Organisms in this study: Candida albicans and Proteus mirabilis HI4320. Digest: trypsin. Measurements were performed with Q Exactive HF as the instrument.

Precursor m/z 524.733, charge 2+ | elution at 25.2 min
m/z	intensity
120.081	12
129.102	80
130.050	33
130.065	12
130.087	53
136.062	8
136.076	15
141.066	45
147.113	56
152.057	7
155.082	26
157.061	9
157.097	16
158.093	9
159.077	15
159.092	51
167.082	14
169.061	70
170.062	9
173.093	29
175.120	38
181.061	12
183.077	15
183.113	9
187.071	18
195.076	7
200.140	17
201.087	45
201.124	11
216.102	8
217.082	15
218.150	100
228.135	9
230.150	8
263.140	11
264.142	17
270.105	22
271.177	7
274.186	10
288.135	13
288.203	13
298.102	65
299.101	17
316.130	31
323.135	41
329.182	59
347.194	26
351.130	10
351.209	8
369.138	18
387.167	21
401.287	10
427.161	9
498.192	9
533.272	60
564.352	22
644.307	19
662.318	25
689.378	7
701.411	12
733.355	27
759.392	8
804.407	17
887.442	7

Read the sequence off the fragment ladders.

The precursor sits at m/z 524.733 with charge 2+, so the neutral mass is 1047.451 Da.

The y-ion series, read from the C-terminus, with a start of 19.018 (water plus a proton):
y1 147.113: +128.095 = K
y2 218.150: +71.037 = A
y3 347.194: +129.044 = E
y4 533.272: +186.078 = W
y5 662.318: +129.046 = E
y6 733.355: +71.037 = A
The whole peptide (MH+) lies 315.10 above the last y ion, matching a gap that fits E + W (order open)

Partial sequence: [gap 315.10]AEWEAK.

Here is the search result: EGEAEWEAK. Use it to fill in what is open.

The gap of 315.10 is EGE, calculated 315.107.
Calculated mass 1047.451 Da; observed 1047.451 Da.

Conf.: almost certain
Ions assigned: 147.11 -> y1; 218.15 -> y2; 347.19 -> y3; 533.27 -> y4; 662.32 -> y5; 733.36 -> y6; 187.07 -> b2; 129.10 -> y1-H2O; 130.09 -> y1-NH3; 200.14 -> y2-H2O; 201.12 -> y2-NH3; 329.18 -> y3-H2O; 644.31 -> y5-H2O; 169.06 -> b2-H2O; 298.10 -> b3-H2O; 369.14 -> b4-H2O; 498.19 -> b5-H2O; 159.08 -> a2; 173.09 -> int EA-CO; 183.08 -> int EA-H2O; 201.09 -> int EA; 288.14 -> int EW-CO; 316.13 -> int EW; 387.17 -> int AEW; 159.09 -> W immonium